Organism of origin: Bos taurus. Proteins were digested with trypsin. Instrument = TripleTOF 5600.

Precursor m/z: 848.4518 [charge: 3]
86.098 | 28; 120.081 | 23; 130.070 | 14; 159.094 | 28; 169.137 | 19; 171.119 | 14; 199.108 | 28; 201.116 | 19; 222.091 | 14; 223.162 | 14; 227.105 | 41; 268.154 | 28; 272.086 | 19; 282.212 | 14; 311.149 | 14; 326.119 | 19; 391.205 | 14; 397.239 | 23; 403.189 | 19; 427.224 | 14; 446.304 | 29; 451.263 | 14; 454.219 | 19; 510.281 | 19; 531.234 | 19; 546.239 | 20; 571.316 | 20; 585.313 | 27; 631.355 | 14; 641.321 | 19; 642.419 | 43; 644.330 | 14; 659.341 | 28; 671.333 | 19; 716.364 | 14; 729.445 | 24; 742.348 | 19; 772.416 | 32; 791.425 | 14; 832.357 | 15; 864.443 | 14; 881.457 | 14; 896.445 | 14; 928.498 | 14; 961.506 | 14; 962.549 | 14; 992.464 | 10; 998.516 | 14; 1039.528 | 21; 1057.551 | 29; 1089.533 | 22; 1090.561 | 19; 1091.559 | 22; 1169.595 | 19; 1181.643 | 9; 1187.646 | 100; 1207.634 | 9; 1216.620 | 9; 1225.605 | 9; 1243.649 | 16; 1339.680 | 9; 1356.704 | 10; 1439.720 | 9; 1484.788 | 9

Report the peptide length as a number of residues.
Its length is 23 residues.

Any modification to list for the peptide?
No, there is none to report.

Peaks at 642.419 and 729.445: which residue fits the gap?
The spacing comes out at 87.026. That corresponds to serine (S), residue mass 87.032.

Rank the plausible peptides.
LSDSQKLPTSWLPEMTSPVISVK (prob. 99%)

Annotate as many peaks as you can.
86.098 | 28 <imm. L/I>; 120.081 | 23 <?>; 130.070 | 14 <?>; 159.094 | 28 <imm. W>; 169.137 | 19 <?>; 171.119 | 14 <?>; 199.108 | 28 <internal-PT>; 201.116 | 19 <?>; 222.091 | 14 <?>; 223.162 | 14 <?>; 227.105 | 41 <?>; 268.154 | 28 <?>; 272.086 | 19 <?>; 282.212 | 14 <?>; 311.149 | 14 <?>; 326.119 | 19 <?>; 391.205 | 14 <?>; 397.239 | 23 <?>; 403.189 | 19 <b4+>; 427.224 | 14 <?>; 446.304 | 29 <y4+>; 451.263 | 14 <?>; 454.219 | 19 <?>; 510.281 | 19 <?>; 531.234 | 19 <b5+>; 546.239 | 20 <?>; 571.316 | 20 <?>; 585.313 | 27 <y11-H2O++>; 631.355 | 14 <?>; 641.321 | 19 <b6-H2O+>; 642.419 | 43 <y6+>; 644.330 | 14 <?>; 659.341 | 28 <b6+>; 671.333 | 19 <?>; 716.364 | 14 <?>; 729.445 | 24 <y7+>; 742.348 | 19 <?>; 772.416 | 32 <b7+>; 791.425 | 14 <?>; 832.357 | 15 <?>; 864.443 | 14 <?>; 881.457 | 14 <?>; 896.445 | 14 <?>; 928.498 | 14 <?>; 961.506 | 14 <?>; 962.549 | 14 <?>; 992.464 | 10 <?>; 998.516 | 14 <?>; 1039.528 | 21 <b10-H2O+>; 1057.551 | 29 <b10+>; 1089.533 | 22 <?>; 1090.561 | 19 <y10+>; 1091.559 | 22 <y10+ M+1>; 1169.595 | 19 <?>; 1181.643 | 9 <?>; 1187.646 | 100 <y11+>; 1207.634 | 9 <?>; 1216.620 | 9 <?>; 1225.605 | 9 <b11-H2O+>; 1243.649 | 16 <b11+>; 1339.680 | 9 <b12-NH3+>; 1356.704 | 10 <b12+>; 1439.720 | 9 <?>; 1484.788 | 9 <?>

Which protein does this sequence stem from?
Coxsackievirus and adenovirus receptor homolog (CXADR, Q8WMV3), residues 178 to 200.

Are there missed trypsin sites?
After K6; 1 in total.

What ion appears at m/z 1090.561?
Ion: y10+. m/z: 1090.561. Corresponds to the last 10 residues (EMTSPVISVK), charge 1+.